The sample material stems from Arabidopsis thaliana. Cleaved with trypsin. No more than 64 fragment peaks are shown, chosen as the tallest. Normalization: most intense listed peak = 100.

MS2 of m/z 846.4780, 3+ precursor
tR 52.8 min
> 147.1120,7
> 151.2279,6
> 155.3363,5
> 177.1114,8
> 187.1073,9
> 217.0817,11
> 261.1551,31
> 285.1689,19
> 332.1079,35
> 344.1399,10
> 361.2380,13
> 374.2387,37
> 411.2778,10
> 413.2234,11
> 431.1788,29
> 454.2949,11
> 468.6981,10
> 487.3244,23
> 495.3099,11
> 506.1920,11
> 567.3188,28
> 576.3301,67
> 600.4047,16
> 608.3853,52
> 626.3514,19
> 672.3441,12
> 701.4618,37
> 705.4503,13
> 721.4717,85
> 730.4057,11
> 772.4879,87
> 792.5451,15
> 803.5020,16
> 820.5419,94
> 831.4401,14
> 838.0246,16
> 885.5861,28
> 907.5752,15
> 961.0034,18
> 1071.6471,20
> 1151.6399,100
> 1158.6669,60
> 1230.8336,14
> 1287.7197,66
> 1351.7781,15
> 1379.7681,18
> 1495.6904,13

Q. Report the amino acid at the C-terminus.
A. Lysine, symbol K.

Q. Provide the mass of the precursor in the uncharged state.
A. Take the m/z, subtract 1.00728, multiply what remains by 3, and you get 2536.412 Da.

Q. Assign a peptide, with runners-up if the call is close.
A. QRPLLIVSEDVESDALATLILNK
Chance of being right: 99%
Other possibilities: nothing close

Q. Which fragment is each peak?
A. y1 = 147.11; y2 = 261.16; y3 = 374.24; y4 = 487.32; y5 = 600.40; y6 = 701.46; y7 = 772.49; y8 = 885.59; y10 = 1071.65; y11 = 1158.67; y12 = 1287.72; b2 = 285.17; b4 = 495.31; b5 = 608.39; b6 = 721.47; b6^2+ = 361.24; b7 = 820.54; b8 = 907.58; b8^2+ = 454.29; b10 = 1151.64; b10^2+ = 576.33; b12 = 1379.77; b7-NH3 = 803.50; b10-H2O^2+ = 567.32; b18-NH3^2+ = 961.00; a7 = 792.55; internal VS = 187.11; internal SE = 217.08; internal SED = 332.11; internal VSED = 431.18

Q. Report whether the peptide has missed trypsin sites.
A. Zero missed sites.

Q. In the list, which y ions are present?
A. y1, y2, y3, y4, y5, y6, y7, y8, y10, y11 and y12.

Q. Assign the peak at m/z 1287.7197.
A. The peak at m/z 1287.7197 belongs to y12, i.e. the last 12 residues (ESDALATLILNK), charge 1+.